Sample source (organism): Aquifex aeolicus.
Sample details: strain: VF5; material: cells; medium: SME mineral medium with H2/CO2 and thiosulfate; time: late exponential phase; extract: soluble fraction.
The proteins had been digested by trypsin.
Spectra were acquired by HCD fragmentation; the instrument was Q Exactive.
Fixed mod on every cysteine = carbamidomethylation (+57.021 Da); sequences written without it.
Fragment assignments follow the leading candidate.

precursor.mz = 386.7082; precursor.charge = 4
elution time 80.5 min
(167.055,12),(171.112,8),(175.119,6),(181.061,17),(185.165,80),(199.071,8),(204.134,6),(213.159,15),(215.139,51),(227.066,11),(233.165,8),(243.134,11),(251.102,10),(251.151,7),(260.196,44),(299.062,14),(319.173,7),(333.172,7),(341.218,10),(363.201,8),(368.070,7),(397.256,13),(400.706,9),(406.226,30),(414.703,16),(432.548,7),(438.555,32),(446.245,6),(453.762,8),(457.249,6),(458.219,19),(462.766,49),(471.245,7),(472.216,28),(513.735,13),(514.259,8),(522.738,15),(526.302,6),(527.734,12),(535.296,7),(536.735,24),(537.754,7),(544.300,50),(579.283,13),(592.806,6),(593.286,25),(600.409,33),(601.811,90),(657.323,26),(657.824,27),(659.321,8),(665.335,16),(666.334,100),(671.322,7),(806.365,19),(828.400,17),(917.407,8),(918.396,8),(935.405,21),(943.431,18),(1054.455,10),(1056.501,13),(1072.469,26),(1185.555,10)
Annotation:
| m/z | ion |
|---|---|
| 666.33 | y(10)++ |
| 601.81 | y(9)++ |
| 185.17 | a(2) |
| 215.14 | int(LE-CO) |
| 544.30 | y(8)++ |
| 462.77 | y(7)++ |
| 260.20 | y(2) |
| 406.23 | y(6)++ |
| 657.82 | y(10)-NH3++ |
| 657.32 | y(10)-H2O++ |
| 213.16 | b(2) |
| 397.26 | y(3) |
| 243.13 | int(LE) |
| 453.76 | y(7)-H2O++ |
| 363.20 | y(8)+++ |
| 251.15 | int(HL) |
| 319.17 | y(5)-H2O++ |
| 535.30 | y(8)-H2O++ |
| 526.30 | y(4) |
| 592.81 | y(9)-H2O++ |
Top hit: VLEDYLREEHLK - 99%
PTMs: none; Formula: C69H110N18O22; Monoisotopic mass: 1542.8042 Da; Precursor mass error: -0.3 ppm; Share of listed intensity explained: 52%; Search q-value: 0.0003; Organism: Aquifex aeolicus; Measured neutral mass: 1542.804 Da; Stretches of unproven order: V1-L2, R7-E8, L11-K12